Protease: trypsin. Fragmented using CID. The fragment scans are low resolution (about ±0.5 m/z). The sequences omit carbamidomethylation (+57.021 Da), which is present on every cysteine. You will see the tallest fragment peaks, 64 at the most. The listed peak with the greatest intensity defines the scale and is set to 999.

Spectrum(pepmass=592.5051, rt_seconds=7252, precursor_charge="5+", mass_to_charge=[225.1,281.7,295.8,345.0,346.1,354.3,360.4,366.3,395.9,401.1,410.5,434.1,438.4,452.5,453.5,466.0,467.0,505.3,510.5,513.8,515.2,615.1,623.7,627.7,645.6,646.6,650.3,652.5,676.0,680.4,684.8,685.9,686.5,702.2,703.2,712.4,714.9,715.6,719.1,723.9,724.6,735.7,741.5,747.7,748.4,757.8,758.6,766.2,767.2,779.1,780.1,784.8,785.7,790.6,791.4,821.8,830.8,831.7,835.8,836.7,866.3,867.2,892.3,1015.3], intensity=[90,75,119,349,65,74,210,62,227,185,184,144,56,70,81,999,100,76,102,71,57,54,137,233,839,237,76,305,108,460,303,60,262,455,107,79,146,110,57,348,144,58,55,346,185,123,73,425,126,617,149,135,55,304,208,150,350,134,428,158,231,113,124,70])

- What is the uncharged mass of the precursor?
  2957.489 Da = 5 × (m/z − 1.00728).

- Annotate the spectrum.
  y5^2 (345.0), y7^2 (466.0), y10^2 (645.6), y11^2 (702.2), y12^2 (766.2), y13^2 (830.8), y14^2 (866.3), y16^3 (652.5), y18^3 (723.9), y19^3 (747.7), y20^3 (790.6), b2 (225.1), b3 (354.3), b5^2 (295.8), b6^2 (360.4), b7^2 (395.9), b8^2 (452.5), b11^2 (615.1), b12^2 (650.3), b12^3 (434.1), b14^2 (779.1), b15^2 (835.8), b16^2 (892.3), b18^2 (1015.3), b13^2 or b19^3 (714.9)

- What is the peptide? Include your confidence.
  SHEVHEALTSHAEQILMDLELPFRR
How sure: 0.99

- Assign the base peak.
  That's y7^2 at m/z 466.0, in other words the last 7 residues (LELPFRR), charge 2+.

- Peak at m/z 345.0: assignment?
  The ion y5^2 gives the peak at m/z 345.0; it corresponds to the last 5 residues (LPFRR), charge 2+.